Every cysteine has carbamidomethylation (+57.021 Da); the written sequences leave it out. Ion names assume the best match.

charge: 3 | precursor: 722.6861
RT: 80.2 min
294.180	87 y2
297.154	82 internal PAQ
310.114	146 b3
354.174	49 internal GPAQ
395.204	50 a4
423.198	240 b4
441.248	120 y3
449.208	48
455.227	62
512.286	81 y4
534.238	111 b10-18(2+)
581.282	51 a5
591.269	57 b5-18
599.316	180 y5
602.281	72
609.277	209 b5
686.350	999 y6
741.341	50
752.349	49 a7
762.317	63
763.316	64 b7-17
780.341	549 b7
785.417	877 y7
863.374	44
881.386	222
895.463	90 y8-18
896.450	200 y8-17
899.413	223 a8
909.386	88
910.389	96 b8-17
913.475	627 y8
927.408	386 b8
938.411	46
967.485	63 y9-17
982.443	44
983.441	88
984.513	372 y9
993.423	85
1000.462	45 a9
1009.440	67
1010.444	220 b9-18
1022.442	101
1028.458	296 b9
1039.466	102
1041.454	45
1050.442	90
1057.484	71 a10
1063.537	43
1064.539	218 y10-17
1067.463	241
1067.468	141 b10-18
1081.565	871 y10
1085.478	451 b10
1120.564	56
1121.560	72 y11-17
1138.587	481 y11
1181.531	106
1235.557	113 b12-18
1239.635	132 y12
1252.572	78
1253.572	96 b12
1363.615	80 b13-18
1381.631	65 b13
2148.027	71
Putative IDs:
  GDHLWNGFTGPAQVSSAFFK	almost certain
Molecular formula: C101H140N26O28; Share of listed intensity explained: 83%; Backbone bonds with an ion: 15 of 19; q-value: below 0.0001; Order not shown by the fragments: G1-H3, N6-G7, F19-K20

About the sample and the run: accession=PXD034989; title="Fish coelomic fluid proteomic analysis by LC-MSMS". The study characterises the proteome of rainbow trout coelomic fluid and looks for proteins that explain why salmonid eggs stay viable after ovulation. Coelomic fluid from three salmonid species was compared with ovarian fluid from non-salmonid fishes. Rainbow trout coelomic fluid was also fractionated by gel filtration and anion exchange, and the fractions that preserved egg viability were analysed. Proteins were proteolysed with trypsin. These spectra were measured on timsTOF Pro.